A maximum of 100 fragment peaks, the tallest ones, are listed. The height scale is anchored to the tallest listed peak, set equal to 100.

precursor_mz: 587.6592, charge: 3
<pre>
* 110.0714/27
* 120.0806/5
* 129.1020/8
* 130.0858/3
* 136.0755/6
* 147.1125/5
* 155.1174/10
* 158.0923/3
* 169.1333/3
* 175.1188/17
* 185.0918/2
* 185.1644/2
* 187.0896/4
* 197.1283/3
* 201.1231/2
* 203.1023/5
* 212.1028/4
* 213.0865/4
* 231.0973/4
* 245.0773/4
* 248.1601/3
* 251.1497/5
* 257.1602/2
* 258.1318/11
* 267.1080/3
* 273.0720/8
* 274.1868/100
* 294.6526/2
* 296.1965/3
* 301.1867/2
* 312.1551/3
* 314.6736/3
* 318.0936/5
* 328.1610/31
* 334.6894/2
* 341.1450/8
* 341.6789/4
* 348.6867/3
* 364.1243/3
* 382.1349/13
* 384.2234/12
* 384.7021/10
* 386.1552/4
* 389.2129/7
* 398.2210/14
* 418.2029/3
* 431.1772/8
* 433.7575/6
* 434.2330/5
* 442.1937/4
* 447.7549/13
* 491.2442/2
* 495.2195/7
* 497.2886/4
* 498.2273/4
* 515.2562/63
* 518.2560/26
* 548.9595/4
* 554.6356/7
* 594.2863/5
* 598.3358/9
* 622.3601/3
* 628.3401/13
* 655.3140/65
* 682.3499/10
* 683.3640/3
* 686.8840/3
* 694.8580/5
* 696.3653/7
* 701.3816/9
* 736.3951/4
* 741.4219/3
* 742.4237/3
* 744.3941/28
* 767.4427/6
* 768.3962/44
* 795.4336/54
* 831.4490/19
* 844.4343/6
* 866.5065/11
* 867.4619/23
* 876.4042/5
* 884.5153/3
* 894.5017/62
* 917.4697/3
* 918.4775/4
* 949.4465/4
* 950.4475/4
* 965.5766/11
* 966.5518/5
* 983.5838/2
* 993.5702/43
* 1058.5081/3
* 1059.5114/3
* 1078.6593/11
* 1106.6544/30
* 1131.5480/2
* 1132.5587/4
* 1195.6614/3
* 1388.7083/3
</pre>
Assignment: VPEREALVVLHEDVR
Confidence: almost certain
Molecular formula: C77H129N23O24; Intensity explained: 69%; Backbone bonds with an ion: 11 of 14; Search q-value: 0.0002; Organism: Homo sapiens; Order not fixed by the main ion series: E3-A6
What each peak is: 274.19 (y2) | 655.31 (y5) | 894.50 (b8) | 795.43 (b7) | 768.40 (y6) | 993.57 (b9) | 328.16 (y5++) | 1106.65 (b10) | 744.39 (b13++) | 110.07 (imm H) | 518.26 (y4) | 867.46 (y7) | 831.45 (y14++) | 175.12 (y1) | 398.22 (b7++) | 382.13 (internal HED) | 447.75 (b8++) | 965.58 (a9) | 1078.66 (a10) | 866.51 (a8) | 384.70 (y6++) | 682.35 (b6) | 389.21 (y3) | 495.22 (internal LHED) | 554.64 (y14+++) | 696.37 (internal PEREAL) | 767.44 (a7) | 594.29 (b5-NH3) | 251.15 (internal LH) | 434.23 (y7++) | 341.68 (b6++) | 245.08 (internal ED) | 497.29 (b9++) | 364.12 (internal HED-H2O) | 169.13 (a2) | 622.36 (b11++) | 686.88 (b12++) | 158.09 (y1-NH3) | 267.11 (internal HE) | 197.13 (b2) | 257.16 (y2-NH3)

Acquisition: Sample organism: Homo sapiens. Recorded for this sample: material: right atrium biopsy; clinical group: mitral valve regurgitation; fraction: 1. Protease used: trypsin. Which instrument and fragmentation? Q Exactive and HCD.